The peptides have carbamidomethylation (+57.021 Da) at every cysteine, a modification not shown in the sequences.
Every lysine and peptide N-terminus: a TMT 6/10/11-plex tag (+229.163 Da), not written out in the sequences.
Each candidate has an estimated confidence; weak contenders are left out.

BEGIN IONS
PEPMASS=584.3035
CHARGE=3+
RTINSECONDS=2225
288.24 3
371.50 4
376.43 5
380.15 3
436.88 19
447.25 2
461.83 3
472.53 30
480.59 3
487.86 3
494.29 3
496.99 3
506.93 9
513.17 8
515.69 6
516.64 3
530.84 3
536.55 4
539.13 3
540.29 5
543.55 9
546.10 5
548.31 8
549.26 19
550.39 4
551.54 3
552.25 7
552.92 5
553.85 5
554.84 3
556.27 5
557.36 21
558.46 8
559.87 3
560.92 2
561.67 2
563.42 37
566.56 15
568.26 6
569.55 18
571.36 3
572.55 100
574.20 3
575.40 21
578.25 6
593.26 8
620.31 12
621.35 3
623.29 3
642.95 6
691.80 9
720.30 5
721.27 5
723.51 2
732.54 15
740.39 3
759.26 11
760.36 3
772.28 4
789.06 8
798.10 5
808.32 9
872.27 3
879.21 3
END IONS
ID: AQNSELASTANM[Oxidation]LR, probable
Theoretical neutral mass: 1749.8882 Da
Bond coverage: 7 of 13
Source protein: Transcription factor Jun (JUN, P05412)
Observed mass: 1749.889 Da
Residues whose order the peaks leave open: A1-E5, S8-T9, N11-M12
Ion assignments: 288.24 is y2; 549.26 is y4; 620.31 is y5; 808.32 is y7; 759.26 is b5; 436.88 is b6²⁺; 472.53 is b7²⁺; 566.56 is b9²⁺; 732.54 is b12²⁺; 789.06 is b13²⁺; 506.93 is b8-H2O²⁺; 557.36 is b9-H2O²⁺; 550.39 is y4 iso1; 621.35 is y5 iso1; 760.36 is b5 iso1

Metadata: This sample is of Homo sapiens origin. Proteins were cut into peptides with trypsin. Spectra from Orbitrap Fusion, fragmentation method CID. Low-resolution MS/MS; allow 0.5 m/z on fragment masses.